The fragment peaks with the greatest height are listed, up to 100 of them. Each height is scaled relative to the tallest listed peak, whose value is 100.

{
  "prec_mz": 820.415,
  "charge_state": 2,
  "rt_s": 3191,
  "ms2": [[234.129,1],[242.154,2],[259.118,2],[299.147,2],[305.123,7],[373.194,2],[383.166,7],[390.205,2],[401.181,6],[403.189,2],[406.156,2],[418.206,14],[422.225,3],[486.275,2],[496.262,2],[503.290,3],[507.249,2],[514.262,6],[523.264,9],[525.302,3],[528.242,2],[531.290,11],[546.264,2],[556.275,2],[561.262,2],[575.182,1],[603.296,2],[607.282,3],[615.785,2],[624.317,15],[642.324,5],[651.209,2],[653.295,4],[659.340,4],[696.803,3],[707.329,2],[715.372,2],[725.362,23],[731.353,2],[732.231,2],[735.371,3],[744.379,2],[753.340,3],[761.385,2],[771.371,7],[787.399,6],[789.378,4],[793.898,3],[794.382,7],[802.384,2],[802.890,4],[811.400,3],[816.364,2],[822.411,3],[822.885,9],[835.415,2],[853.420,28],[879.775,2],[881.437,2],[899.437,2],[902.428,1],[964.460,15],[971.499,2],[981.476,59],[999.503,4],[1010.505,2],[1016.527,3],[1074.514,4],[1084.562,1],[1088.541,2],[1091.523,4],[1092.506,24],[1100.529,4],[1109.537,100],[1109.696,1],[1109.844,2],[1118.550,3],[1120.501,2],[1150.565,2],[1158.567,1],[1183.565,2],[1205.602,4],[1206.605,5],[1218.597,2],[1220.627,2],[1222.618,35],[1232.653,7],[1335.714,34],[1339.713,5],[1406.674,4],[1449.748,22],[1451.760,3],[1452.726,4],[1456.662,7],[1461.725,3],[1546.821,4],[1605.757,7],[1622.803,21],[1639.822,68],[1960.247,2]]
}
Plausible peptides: {"W[Trp->Kynurenin]NLLQQQTTTTSSK": 0.90}
Molecular formula: C69H114N20O26 | Calculated mass: 1638.8213 Da | Bonds covered: 11 of 13 | Source protein: Keratin, type II cytoskeletal 4 (KRT4, P19013) | Protein positions: 169-182 | Order not fixed by the main ion series: T11-S12, S13-K14
Assigned peaks: y10 at 1109.537 | p at 1639.822 | y9 at 981.476 | y11 at 1222.618 | y12 at 1335.714 | y8 at 853.420 | y10-NH3 at 1092.506 | y7 at 725.362 | y13 at 1449.748 | y9-NH3 at 964.460 | y6 at 624.317 | b3 at 418.206 | b4 at 531.290 | y5 at 523.264 | b2 at 305.123 | b3-NH3 at 401.181 | b4-NH3 at 514.262 | b6 at 787.399 | y11-NH3 isotope at 1206.605 | b5-NH3 at 642.324 | b5 at 659.340 | b9-NH3 at 1100.529 | b12 at 1406.674 | y11-NH3 at 1205.602 | y10-H2O at 1091.523 | y4 at 422.225 | y6-NH3 at 607.282 | p-H2O++ at 811.400 | y8-H2O at 835.415 | y10-H2O++ at 546.264 | y11-NH3++ at 603.296 | b10 at 1218.597 | a3 at 390.205

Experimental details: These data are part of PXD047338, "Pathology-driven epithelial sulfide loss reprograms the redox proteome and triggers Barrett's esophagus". Sampled organism(s): Homo sapiens. Conditions of this sample: material: esophageal biopsy. Proteins were proteolysed with trypsin. Instrument of acquisition: timsTOF Pro 2.